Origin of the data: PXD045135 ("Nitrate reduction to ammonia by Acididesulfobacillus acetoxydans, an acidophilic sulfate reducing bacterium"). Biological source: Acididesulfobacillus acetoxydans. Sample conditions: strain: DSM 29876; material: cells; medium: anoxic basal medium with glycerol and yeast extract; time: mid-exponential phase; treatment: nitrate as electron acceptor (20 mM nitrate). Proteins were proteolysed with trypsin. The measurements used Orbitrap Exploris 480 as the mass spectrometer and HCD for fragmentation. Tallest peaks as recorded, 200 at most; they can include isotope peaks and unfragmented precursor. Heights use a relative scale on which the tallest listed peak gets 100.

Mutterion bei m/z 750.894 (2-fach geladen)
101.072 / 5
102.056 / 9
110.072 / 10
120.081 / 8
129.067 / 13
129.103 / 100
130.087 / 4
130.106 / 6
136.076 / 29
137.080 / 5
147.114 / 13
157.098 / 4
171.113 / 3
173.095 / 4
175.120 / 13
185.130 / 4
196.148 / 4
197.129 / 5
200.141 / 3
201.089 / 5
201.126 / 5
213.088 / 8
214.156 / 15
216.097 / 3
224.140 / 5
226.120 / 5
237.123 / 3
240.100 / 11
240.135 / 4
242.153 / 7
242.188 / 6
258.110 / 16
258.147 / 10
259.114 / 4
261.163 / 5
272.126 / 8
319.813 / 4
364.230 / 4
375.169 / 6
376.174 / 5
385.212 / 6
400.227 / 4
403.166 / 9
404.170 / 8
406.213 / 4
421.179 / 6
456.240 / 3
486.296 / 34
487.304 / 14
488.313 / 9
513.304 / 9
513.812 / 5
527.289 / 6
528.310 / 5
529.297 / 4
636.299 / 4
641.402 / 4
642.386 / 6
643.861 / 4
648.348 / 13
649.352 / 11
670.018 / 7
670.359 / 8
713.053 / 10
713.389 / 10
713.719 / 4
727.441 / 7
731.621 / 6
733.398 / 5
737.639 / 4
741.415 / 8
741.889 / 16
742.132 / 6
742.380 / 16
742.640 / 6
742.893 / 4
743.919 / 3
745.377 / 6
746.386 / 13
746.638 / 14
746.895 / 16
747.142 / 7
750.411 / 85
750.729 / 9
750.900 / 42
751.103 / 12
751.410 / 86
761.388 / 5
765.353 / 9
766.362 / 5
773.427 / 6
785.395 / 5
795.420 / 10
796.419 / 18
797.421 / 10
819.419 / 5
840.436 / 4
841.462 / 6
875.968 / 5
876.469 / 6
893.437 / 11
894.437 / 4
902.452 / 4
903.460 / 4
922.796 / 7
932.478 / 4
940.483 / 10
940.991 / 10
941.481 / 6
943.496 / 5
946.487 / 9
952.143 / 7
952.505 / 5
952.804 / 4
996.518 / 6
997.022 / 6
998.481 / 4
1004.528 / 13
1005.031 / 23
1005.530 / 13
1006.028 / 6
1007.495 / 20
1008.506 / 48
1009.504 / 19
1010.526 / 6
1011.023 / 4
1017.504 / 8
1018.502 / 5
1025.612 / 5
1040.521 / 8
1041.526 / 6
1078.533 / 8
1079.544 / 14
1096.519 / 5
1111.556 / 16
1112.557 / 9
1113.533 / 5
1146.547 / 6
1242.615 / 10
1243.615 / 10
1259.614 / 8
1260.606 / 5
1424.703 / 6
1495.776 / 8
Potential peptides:
* QIIEDEMGVPLEK - 99%
Calculated mass: 1499.7541 Da
Protein: ABC-1 domain protein (DEACI_0845, A0A8S0VVX7)
Residues: 106-118
Peak labels:
* 101.072 = a1
* 102.056 = immonium E
* 129.103 = y1-H2O
* 130.087 = y1-NH3
* 130.106 = y1-H2O+i
* 147.114 = y1
* 214.156 = a2
* 224.140 = b2-H2O
* 242.153 = b2
* 258.147 = y2-H2O
* 486.296 = y4
* 642.386 = y6
* 741.889 = precursor-H2O(2+)
* 742.380 = precursor-NH3(2+)
* 773.427 = y7
* 902.452 = y8
* 903.460 = y8+i
* 1017.504 = y9
* 1018.502 = y9+i
* 1146.547 = y10
* 1242.615 = y11-NH3
* 1243.615 = y11-NH3+i
* 1259.614 = y11
* 1260.606 = y11+i
Probably co-isolated: IKKEAAIAEAIAFKETEMQK, 3+, precursor 750.42. Ions: b2 242.188, y3 406.213, b6 641.402, y6 765.353, b10 1025.612, y8 1040.521, y9 1111.556